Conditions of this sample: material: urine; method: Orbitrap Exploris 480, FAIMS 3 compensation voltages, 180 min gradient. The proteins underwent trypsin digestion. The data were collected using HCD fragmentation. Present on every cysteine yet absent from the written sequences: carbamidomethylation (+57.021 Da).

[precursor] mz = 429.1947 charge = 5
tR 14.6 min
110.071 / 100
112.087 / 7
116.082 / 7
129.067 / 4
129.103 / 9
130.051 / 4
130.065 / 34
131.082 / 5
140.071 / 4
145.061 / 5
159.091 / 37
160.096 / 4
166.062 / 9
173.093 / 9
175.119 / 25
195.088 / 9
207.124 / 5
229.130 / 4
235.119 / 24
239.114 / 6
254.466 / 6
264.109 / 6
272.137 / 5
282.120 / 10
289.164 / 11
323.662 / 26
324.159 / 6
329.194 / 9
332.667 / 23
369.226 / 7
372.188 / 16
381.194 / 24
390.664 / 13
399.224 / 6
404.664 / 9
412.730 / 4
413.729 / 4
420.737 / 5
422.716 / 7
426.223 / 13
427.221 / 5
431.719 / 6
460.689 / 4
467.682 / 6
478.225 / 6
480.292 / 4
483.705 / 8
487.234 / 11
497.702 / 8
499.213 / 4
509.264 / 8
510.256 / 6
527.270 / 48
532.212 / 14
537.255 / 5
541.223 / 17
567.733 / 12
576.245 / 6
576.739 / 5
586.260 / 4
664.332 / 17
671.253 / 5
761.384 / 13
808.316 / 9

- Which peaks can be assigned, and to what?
  110.071 = imm(H), 527.270 = y4, 159.091 = imm(W), 323.662 = y5-H2O++, 175.119 = y1, 235.119 = int PH, 381.194 = y6++, 332.667 = y5++, 541.223 = b9++, 664.332 = y5, 372.188 = y6-H2O++, 532.212 = b9-H2O++, 426.223 = y3, 761.384 = y6, 567.733 = b10-H2O++, 487.234 = y8-NH3++, 289.164 = y2, 282.120 = b3, 404.664 = b7++, 808.316 = b7, 195.088 = int GH, 497.702 = b8++, 509.264 = y4-H2O, 422.716 = y7-H2O++, 112.087 = imm(R-NH3), 254.466 = y6+++, 239.114 = int HT, 431.719 = y7++, 324.159 = y5-NH3++, 264.109 = b3-H2O, 272.137 = y2-NH3, 207.124 = int PH-CO, 576.739 = b10++, 671.253 = b6, 145.061 = b2, 160.096 = imm(W) 13C

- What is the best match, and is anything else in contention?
  SGHTCQHWSAQTPHTHNR
Estimated probability: 99%

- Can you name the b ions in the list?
  b2, b3, b6, b7, b8, b9 and b10.